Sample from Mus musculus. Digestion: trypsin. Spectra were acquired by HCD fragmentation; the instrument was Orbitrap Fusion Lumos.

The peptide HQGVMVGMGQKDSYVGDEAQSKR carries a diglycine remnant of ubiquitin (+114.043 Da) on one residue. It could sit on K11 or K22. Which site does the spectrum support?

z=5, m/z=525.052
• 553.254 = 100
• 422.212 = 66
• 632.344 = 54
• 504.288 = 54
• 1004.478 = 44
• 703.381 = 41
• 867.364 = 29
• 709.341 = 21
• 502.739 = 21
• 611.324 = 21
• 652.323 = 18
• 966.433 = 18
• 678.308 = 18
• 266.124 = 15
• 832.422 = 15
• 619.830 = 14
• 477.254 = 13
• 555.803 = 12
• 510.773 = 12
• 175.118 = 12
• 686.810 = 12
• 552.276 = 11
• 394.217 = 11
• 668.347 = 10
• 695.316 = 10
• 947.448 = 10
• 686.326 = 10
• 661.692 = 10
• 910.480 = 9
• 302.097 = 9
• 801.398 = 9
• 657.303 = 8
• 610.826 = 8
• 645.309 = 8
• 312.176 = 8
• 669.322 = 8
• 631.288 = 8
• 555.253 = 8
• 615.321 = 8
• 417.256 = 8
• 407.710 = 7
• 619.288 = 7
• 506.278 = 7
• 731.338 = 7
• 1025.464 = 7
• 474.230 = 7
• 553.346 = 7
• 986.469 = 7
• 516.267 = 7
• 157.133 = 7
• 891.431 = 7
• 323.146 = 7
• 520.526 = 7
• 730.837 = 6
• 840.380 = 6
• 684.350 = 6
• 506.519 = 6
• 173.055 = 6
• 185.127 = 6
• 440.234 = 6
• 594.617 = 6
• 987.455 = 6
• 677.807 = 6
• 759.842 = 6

K22 accounts for y3 at 504.288, y4 at 632.344 and y8 at 1004.478, which K11 cannot do. The location is K22: HQGVMVGMGQKDSYVGDEAQSK[GG]R.

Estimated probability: 99%
Fragment ions: internal GD (173.06) | y1 (175.12) | b2 (266.12) | internal GDE (302.10) | b3 (323.15) | a4 (394.22) | y6-H2O²⁺ (407.71) | y2 (417.26) | b4 (422.21) | y7²⁺ (474.23) | y8²⁺ (502.74) | y3 (504.29) | y9²⁺ (552.28) | b5 (553.25) | y15³⁺ (594.62) | y4-NH3 (615.32) | y4 (632.34) | b6 (652.32) | y17³⁺ (657.30) | b13²⁺ (678.31) | y5 (703.38) | b7 (709.34) | b14²⁺ (759.84) | y6 (832.42) | b8 (840.38) | y15²⁺ (891.43) | y7 (947.45) | y8-H2O (986.47) | y8-NH3 (987.46) | y8 (1004.48) | b10 (1025.46)